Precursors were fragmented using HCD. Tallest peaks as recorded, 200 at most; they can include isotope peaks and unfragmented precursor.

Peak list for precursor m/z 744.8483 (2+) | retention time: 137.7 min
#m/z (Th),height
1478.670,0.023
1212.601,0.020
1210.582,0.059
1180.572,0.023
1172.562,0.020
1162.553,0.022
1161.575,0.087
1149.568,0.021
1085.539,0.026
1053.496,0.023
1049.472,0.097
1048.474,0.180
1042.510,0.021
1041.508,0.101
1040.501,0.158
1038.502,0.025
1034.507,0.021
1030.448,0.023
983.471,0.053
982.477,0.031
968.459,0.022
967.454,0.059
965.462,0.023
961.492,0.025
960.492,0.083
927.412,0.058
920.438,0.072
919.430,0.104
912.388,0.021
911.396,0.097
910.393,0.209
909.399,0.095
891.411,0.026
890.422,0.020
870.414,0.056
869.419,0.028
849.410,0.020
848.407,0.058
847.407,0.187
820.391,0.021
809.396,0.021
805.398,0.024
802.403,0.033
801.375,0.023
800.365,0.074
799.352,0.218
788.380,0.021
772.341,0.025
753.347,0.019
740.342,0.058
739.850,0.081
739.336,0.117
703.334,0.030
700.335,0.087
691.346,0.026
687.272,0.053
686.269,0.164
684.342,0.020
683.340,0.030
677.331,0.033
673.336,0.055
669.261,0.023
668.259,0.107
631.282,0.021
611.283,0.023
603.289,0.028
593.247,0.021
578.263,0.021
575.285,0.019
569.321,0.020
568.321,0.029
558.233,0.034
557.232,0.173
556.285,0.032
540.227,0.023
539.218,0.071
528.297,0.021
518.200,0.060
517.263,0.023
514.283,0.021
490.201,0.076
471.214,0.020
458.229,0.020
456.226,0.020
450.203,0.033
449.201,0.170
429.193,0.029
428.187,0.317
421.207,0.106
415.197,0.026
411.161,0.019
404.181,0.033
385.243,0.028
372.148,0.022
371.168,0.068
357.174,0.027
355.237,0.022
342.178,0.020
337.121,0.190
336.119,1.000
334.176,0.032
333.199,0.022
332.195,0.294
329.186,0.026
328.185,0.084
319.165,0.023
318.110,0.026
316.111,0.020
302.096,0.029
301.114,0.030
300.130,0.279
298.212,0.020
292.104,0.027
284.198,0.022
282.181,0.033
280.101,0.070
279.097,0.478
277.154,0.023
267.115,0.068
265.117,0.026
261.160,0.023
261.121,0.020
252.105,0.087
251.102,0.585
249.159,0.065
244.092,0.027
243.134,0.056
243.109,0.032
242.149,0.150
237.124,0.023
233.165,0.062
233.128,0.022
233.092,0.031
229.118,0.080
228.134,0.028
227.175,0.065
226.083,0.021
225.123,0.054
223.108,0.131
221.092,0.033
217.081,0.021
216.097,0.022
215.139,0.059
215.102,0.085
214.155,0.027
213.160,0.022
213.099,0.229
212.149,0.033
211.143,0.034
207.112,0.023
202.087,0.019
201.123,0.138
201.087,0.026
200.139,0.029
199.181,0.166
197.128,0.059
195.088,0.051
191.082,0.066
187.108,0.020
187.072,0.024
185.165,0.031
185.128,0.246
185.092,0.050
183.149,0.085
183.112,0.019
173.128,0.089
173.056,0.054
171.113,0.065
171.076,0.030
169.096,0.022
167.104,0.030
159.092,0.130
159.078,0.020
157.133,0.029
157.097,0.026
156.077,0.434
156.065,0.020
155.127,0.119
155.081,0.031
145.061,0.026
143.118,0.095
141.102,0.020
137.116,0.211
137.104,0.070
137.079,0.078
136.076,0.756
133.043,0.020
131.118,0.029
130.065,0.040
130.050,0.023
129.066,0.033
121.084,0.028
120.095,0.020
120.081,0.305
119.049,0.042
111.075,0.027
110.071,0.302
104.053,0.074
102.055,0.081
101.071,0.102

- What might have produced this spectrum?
  DYGLLQLEEGASGH (prob. 0.90)

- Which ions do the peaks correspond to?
  immonium Q (101.071); immonium E (102.055); immonium H (110.071); immonium H isotope (111.075); internal GA (129.066); immonium Y (136.076); immonium Y isotope (137.079); internal GL-CO (143.118); internal SG (145.061); y1 (156.077); internal AS (159.078); internal GL (171.113); internal EG (187.072); y2-H2O (195.088); internal LL-CO (199.181); y2 (213.099); internal LQ-CO (214.155); internal LE-CO (215.139); internal GAS (216.097); internal YG (221.092); internal LE-H2O (225.123); internal LL (227.175); internal LQ (242.149); internal LE (243.134); a2 (251.102); a2 isotope (252.105); b2 (279.097); b2 isotope (280.101); internal GLL (284.198); y3 (300.130); internal EEG (316.111); b3-H2O (318.110); internal YGL (334.176); b3 (336.119); b3 isotope (337.121); internal LLQ (355.237); y4 (371.168); a4 (421.207); y5 (428.187); y5 isotope (429.193); b4 (449.201); b4 isotope (450.203); y6-H2O (539.218); y6 (557.232); y6 isotope (558.233); y7-H2O (668.259); y7-H2O isotope (669.261); y7 (686.269); y7 isotope (687.272); y8 (799.352); y9-H2O (909.399); y9-NH3 (910.393); y9-NH3 isotope (911.396); y9 (927.412); y10 (1040.501); y10 isotope (1041.508); y10 2nd isotope (1042.510)

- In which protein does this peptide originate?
  Tetratricopeptide repeat protein 39A (TTC39A, Q5SRH9), residues 255 to 268.

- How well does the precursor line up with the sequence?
  The calculated value is m/z 744.8519, and the resulting error is -4.8 ppm.